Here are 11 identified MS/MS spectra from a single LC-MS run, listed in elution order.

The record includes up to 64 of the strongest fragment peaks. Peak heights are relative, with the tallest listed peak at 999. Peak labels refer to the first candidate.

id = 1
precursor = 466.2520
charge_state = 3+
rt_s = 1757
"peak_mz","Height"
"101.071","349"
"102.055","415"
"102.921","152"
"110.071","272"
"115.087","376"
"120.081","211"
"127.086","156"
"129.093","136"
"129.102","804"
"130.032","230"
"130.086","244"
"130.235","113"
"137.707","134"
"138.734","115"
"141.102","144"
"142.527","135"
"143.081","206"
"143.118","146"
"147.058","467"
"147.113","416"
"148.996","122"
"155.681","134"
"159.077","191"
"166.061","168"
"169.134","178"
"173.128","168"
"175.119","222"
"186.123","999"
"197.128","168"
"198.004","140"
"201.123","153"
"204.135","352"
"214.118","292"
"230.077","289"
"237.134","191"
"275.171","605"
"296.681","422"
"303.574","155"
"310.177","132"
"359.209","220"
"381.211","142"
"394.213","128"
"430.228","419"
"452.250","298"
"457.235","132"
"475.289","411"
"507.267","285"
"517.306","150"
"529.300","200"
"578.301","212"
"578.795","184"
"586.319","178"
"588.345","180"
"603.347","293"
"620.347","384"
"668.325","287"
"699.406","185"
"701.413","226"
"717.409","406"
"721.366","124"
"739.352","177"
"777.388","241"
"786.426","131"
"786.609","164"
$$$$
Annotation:
147.113 → y1 +K
204.135 → y2 +G
275.171 → y3 +A
475.289 → y5 +SL
603.347 → y6 +Q
777.388 → y7 +C(+71.04)
578.301 → y10²⁺ +HQL
143.081 → b2 +AA
507.267 → b5 +VHQ
620.347 → b6 +L
129.102 → y1-H2O
130.086 → y1-NH3
186.123 → y2-H2O
586.319 → y6-NH3
115.087 → a2
101.071 → Imm-Q
110.071 → Imm-H
Proposed peptide: AAVHQLC(+71.04)QSLAGK
P(correct): 99%
Chemical formula: C59H101N19O18S
Error: +3.5 ppm
Bond coverage: 9 of 12
From protein: Dihydropteridine reductase (QDPR, Q3T0Z7)
Position in protein: 153-165
Precursor neutral mass: 1395.734 Da

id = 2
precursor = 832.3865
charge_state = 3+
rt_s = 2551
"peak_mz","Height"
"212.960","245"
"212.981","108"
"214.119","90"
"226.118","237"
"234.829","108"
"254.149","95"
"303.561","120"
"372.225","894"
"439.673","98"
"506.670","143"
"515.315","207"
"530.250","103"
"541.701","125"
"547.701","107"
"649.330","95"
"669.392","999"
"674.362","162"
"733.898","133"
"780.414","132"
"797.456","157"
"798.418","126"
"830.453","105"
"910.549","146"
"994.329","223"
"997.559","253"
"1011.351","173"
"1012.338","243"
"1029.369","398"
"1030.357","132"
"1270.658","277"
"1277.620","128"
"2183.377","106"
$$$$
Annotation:
372.225 → y3 +PQK
669.392 → y6 +PSL
797.456 → y7 +Q
910.549 → y8 +L
997.559 → y9 +S
1270.658 → y12 +GSE
733.898 → y14²⁺ +PV
1029.369 → b9
780.414 → y7-NH3
1011.351 → b9-H2O
1012.338 → b9-NH3
506.670 → b9-NH3²⁺
226.118 → int. QP
254.149 → int. PVG
Proposed peptide: QGHSDNC(+71.04)DTPVGSESLQPSLPQK
P(correct): 90%
Chemical formula: C102H163N31O40S
Error: -0.7 ppm
Bond coverage: 7 of 22
Precursor neutral mass: 2494.138 Da

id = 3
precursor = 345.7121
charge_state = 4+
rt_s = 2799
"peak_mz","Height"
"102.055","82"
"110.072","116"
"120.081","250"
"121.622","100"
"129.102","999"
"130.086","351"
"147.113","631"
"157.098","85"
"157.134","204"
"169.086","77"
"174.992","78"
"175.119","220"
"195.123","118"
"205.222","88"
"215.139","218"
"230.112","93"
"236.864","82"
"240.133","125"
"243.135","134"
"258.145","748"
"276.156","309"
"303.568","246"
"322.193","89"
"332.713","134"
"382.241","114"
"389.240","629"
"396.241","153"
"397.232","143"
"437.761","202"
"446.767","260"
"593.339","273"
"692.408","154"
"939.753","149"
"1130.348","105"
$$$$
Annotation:
147.113 → y1 +K
276.156 → y2 +E
389.240 → y3 +L
195.123 → y3²⁺
593.339 → b5
692.408 → b6 +V
396.241 → b7²⁺ +V
446.767 → b8²⁺ +T
129.102 → y1-H2O
130.086 → y1-NH3
258.145 → y2-H2O
437.761 → b8-H2O²⁺
215.139 → int. LE-CO
243.135 → int. LE
102.055 → Imm-E
110.072 → Imm-H
Proposed peptide: VKVEHVVTVLEK
P(correct): 99%
Chemical formula: C63H110N16O18
Error: +0.6 ppm
Bond coverage: 7 of 11
From protein: UDP-glucose ceramide glucosyltransferase-like 1 (UGGT1, A0AAA9TE87)
Position in protein: 584-595
Precursor neutral mass: 1378.819 Da

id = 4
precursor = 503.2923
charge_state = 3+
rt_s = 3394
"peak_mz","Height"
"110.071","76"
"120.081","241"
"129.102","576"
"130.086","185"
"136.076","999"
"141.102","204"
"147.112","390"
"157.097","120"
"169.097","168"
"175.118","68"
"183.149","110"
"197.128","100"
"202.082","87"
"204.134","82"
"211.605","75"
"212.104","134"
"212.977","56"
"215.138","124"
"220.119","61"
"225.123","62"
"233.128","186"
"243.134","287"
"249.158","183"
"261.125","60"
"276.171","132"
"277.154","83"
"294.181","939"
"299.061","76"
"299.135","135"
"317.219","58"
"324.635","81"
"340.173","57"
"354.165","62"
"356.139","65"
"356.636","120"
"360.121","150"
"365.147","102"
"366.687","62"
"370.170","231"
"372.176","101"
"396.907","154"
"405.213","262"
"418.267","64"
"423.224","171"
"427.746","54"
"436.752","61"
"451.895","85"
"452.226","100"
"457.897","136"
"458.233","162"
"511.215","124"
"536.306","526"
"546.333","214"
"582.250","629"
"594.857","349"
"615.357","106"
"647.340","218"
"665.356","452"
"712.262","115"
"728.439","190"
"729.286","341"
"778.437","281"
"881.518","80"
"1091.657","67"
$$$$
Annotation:
147.112 → y1 +K
204.134 → y2 +G
317.219 → y3 +L
418.267 → y4 +T
881.518 → y8
1091.657 → y10 +PI
546.333 → y10²⁺
594.857 → y11²⁺ +P
396.907 → y11³⁺
157.097 → b2 +GV
130.086 → y1-NH3
129.102 → a2
110.071 → Imm-H
136.076 → Imm-Y
Proposed peptide: GVYPPIQVHVTLGK
P(correct): 99%
Chemical formula: C71H114N18O18
Error: -0.5 ppm
Bond coverage: 8 of 13
From protein: Protein-serine/threonine kinase (PDK1, A0A3Q1LYU1)
Position in protein: 298-311
Precursor neutral mass: 1506.855 Da
Likely interfering peptide: APNSPDM(+15.99)LEIEFK, charge 3, m/z 502.91; its peaks: b2 169.097, y2 294.181, b4 370.170, y3 423.224, y4 536.306, b6 582.250, b7 729.286, y6 778.437

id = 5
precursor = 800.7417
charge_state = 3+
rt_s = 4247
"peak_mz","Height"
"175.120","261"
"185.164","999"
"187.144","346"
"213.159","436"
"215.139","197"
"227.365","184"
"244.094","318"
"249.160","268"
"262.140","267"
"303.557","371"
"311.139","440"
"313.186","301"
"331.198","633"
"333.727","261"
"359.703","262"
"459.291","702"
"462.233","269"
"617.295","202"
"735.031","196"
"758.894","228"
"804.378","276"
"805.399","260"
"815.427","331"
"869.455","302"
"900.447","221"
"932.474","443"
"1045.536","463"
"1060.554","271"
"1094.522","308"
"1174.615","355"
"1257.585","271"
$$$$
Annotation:
459.291 → y4
359.703 → y6²⁺ +QM
932.474 → y8 +DV
1060.554 → y9 +Q
1094.522 → y19²⁺
213.159 → b2 +VL
185.164 → a2
313.186 → int. PSK
Proposed peptide: VLENNSDLDQVLQDVQMPSKK
P(correct): 90%
Chemical formula: C101H170N28O37S
Error: +1.3 ppm
Bond coverage: 5 of 20
From protein: Dipeptidyl peptidase 4 (DPP4, P81425)
Position in protein: 492-512
Precursor neutral mass: 2399.203 Da

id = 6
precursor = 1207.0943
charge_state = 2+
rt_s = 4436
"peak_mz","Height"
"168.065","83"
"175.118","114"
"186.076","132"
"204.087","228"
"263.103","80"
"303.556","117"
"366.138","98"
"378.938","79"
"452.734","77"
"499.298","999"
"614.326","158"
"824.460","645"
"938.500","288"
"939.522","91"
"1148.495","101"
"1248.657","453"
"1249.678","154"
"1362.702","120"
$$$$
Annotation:
175.118 → y1 +R
499.298 → y4 +PNL
614.326 → y5 +D
824.460 → y7 +PI
938.500 → y8 +N
1248.657 → y11 +PNV
1362.702 → y12 +N
1148.495 → b9-NH3
Proposed peptide: TLFNQWM(+15.99)NNPNVNPIDPNLR
P(correct): 90%
Chemical formula: C106H161N31O32S
Error: +4.0 ppm
Bond coverage: 7 of 19
From protein: Aminopeptidase N (ANPEP, P79098)
Position in protein: 773-792
Precursor neutral mass: 2412.174 Da

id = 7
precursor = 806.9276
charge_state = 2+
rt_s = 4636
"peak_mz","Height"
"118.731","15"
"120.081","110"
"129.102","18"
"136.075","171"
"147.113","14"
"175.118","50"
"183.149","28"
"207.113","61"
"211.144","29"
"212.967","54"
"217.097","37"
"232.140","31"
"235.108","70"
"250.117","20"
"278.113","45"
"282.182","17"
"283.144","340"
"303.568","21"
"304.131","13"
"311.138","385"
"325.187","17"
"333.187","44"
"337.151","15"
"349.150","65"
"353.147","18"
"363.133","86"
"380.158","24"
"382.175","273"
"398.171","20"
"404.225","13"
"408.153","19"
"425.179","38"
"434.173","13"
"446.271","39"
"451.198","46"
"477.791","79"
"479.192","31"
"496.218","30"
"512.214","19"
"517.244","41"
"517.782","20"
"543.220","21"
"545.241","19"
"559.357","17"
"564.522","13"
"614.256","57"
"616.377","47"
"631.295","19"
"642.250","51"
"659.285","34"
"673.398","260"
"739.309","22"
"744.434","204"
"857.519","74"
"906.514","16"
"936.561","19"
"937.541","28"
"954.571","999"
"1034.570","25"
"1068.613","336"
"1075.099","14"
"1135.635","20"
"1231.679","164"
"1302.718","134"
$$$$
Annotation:
175.118 → y1 +R
232.140 → y2 +G
333.187 → y3 +T
446.271 → y4 +L
559.357 → y5 +L
616.377 → y6 +G
673.398 → y7 +G
744.434 → y8 +A
857.519 → y9 +L
954.571 → y10 +P
477.791 → y10²⁺
1068.613 → y11 +N
1231.679 → y12 +Y
1302.718 → y13 +A
311.138 → b2 +FY
382.175 → b3 +A
545.241 → b4 +Y
659.285 → b5 +N
936.561 → y10-H2O
937.541 → y10-NH3
642.250 → b5-NH3
739.309 → b6-NH3
283.144 → a2
517.244 → a4
183.149 → int. PL-CO
207.113 → int. YA-CO
211.144 → int. PL
235.108 → int. YA
250.117 → int. YN-CO
278.113 → int. YN
282.182 → int. PLA
325.187 → int. NPL
349.150 → int. AYN
398.171 → int. YAY
512.214 → int. YAYN
120.081 → Imm-F
136.075 → Imm-Y
Proposed peptide: FYAYNPLAGGLLTGR
P(correct): 99%
Chemical formula: C76H113N19O20
Error: -0.2 ppm
Bond coverage: 13 of 14
Precursor neutral mass: 1611.841 Da

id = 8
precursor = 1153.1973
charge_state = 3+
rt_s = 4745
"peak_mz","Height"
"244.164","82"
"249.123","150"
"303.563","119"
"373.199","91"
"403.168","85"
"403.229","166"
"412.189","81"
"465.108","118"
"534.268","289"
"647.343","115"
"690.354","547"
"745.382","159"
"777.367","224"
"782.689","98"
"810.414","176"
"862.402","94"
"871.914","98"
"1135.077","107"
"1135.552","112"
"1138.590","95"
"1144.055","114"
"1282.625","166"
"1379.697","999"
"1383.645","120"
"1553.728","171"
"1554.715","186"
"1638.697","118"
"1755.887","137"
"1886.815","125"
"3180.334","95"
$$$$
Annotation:
403.229 → y4
534.268 → y5 +M
647.343 → y6 +I
810.414 → y7 +Y
1138.590 → y10 +SQL
1282.625 → y12 +GS
1379.697 → y13 +P
690.354 → y13²⁺
1553.728 → y14 +C(+71.04)
777.367 → y14²⁺
403.168 → b4-H2O
1638.697 → b16-H2O
1886.815 → b18-H2O
1554.715 → b29-H2O²⁺
249.123 → a2
Proposed peptide: EFGSPDGVC(+71.04)LHSVDAAFTC(+71.04)PGSSQLYIMAGQK
P(correct): 90%
Chemical formula: C150H229N39O49S3
Error: -2.5 ppm
Bond coverage: 8 of 31
From protein: Hemopexin (HPX, Q3SZV7)
Position in protein: 341-372
Precursor neutral mass: 3456.570 Da

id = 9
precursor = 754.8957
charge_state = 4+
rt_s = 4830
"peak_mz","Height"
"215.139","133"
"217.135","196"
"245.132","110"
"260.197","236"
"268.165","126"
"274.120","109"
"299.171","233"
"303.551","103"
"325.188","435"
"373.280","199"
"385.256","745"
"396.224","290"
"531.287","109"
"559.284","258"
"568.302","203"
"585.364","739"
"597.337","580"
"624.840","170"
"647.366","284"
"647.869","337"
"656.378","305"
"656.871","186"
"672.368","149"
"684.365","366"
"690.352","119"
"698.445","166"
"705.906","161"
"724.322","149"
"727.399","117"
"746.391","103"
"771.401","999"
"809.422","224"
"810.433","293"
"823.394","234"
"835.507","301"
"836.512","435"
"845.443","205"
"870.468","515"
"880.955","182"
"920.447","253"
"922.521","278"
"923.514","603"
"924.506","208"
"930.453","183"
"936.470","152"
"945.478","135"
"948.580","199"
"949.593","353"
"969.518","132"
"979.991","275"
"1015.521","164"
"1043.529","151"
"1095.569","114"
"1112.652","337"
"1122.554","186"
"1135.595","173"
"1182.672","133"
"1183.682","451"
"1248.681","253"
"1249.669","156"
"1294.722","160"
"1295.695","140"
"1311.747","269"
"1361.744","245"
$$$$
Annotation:
385.256 → y3 +PIR
597.337 → y5 +PD
299.171 → y5²⁺
684.365 → y6 +S
771.401 → y7 +S
870.468 → y8 +V
969.518 → y9 +V
268.165 → b3 +IGP
930.453 → b9
1043.529 → b10 +L
845.443 → b16²⁺
880.955 → b17²⁺ +A
945.478 → b18²⁺ +E
936.470 → b18-H2O²⁺
979.991 → b19-H2O²⁺
1015.521 → b20-H2O²⁺
Proposed peptide: IGPFEVESALIEHPAVAESAVVSSPDPIR
P(correct): 90%
Chemical formula: C135H214N34O44
Error: -0.5 ppm
Bond coverage: 12 of 28
From protein: medium-chain acyl-CoA ligase (ACSM3, F1MES1)
Position in protein: 488-516
Precursor neutral mass: 3015.554 Da

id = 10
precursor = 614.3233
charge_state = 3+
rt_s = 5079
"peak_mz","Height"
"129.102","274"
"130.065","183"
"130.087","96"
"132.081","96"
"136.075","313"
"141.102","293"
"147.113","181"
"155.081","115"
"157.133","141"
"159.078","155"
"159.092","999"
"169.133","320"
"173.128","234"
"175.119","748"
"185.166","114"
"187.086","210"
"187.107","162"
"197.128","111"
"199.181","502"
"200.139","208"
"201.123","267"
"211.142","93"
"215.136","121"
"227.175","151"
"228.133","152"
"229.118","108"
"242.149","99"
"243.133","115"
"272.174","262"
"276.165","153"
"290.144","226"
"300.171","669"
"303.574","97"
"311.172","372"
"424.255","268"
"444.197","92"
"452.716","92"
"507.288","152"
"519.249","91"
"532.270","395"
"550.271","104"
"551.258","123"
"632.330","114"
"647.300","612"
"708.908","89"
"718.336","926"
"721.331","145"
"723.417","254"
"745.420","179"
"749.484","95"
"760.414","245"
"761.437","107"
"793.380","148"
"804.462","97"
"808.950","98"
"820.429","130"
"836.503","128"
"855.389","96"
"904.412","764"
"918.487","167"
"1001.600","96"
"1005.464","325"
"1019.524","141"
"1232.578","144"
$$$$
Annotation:
175.119 → y1 +R
290.144 → y2 +D
532.270 → y4 +LE
647.300 → y5 +D
718.336 → y6 +A
904.412 → y7 +W
452.716 → y7²⁺
1005.464 → y8 +T
1232.578 → y10 +NL
300.171 → b2 +LW
723.417 → b6
836.503 → b7 +L
444.197 → y7-NH3²⁺
551.258 → y9-NH3²⁺
272.174 → a2
169.133 → int. PV-CO
197.128 → int. PV
200.139 → int. NL-CO
201.123 → int. DL-CO
211.142 → int. LP
228.133 → int. NL
229.118 → int. DL
243.133 → int. LE
311.172 → int. PVN
424.255 → int. LPVN
159.092 → Imm-W
Proposed peptide: LWLPVNLTWADLEDR
P(correct): 99%
Chemical formula: C86H129N21O24
Error: -2.1 ppm
Bond coverage: 10 of 14
From protein: Ceramide synthase 2 (CERS2, Q3ZBF8)
Position in protein: 14-28
Precursor neutral mass: 1839.948 Da

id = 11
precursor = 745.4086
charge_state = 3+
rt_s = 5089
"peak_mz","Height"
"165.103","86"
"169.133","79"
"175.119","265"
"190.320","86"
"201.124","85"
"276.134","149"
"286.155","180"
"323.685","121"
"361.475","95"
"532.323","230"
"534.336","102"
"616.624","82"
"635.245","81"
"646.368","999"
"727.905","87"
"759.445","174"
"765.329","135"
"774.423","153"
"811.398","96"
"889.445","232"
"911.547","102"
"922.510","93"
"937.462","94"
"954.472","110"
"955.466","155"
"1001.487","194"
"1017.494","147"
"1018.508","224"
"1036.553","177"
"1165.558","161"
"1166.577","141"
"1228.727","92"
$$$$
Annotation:
175.119 → y1 +R
646.368 → y5
323.685 → y5²⁺
759.445 → y6 +I
922.510 → y7 +Y
1036.553 → y8 +N
286.155 → b2 +VW
Proposed peptide: VWTPVQFININYIPVQFR
P(correct): 90%
Chemical formula: C109H160N26O25
Error: -0.4 ppm
Bond coverage: 6 of 17
From protein: Peroxisomal membrane protein 2 (PXMP2, Q2KIY1)
Position in protein: 159-176
Precursor neutral mass: 2233.204 Da

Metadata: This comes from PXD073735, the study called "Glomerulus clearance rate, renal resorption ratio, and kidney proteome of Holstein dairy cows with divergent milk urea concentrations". The sample is from Bos taurus. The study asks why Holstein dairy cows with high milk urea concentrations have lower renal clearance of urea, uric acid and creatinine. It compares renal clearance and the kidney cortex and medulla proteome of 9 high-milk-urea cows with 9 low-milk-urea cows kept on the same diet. Experimental condition: strain: German Holstein; material: kidney cortex and medulla; medium: total mixed ration, 15% crude protein. enzyme=trypsin. Spectra were acquired on Q Exactive HF.